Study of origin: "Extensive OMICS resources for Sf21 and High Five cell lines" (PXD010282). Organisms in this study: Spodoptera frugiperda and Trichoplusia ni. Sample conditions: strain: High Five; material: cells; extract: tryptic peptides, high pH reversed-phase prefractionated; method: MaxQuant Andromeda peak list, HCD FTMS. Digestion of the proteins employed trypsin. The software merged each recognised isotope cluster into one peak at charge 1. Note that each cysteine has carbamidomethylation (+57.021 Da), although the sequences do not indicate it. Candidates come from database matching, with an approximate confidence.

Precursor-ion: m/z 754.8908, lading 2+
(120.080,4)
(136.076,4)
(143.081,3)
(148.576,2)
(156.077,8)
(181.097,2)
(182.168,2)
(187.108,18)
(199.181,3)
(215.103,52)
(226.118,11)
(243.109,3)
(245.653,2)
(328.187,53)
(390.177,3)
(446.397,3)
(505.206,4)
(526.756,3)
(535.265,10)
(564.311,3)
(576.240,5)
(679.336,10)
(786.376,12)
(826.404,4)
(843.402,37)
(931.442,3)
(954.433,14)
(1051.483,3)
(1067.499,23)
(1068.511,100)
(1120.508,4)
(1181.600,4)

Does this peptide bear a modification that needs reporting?
No modification to report.

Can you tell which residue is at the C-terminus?
It is histidine (H).

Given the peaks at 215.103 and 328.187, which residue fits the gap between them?
The separation is 113.084, consistent with leucine or isoleucine (L/I) at residue mass 113.084.

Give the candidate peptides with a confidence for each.
1) DVILPQGPLADFSH	99%

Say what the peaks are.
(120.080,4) Imm-F
(136.076,4) unknown
(143.081,3) unknown
(148.576,2) unknown
(156.077,8) y1
(181.097,2) unknown
(182.168,2) unknown
(187.108,18) a2
(199.181,3) unknown
(215.103,52) b2
(226.118,11) internal PQ
(243.109,3) y2
(245.653,2) unknown
(328.187,53) b3
(390.177,3) y3
(446.397,3) unknown
(505.206,4) y4
(526.756,3) unknown
(535.265,10) unknown
(564.311,3) internal PQGPLA
(576.240,5) y5
(679.336,10) unknown
(786.376,12) y7
(826.404,4) unknown
(843.402,37) y8
(931.442,3) unknown
(954.433,14) y9-NH3
(1051.483,3) y10-NH3
(1067.499,23) unknown
(1068.511,100) y10
(1120.508,4) unknown
(1181.600,4) y11

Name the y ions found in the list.
y1, y2, y3, y4, y5, y7, y8, y10 and y11.

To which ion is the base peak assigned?
m/z 1068.511 is identified as y10, representing the last 10 residues (PQGPLADFSH), charge 1+.

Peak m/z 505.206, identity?
What appears at m/z 505.206 is y4, namely the last 4 residues (DFSH), charge 1+.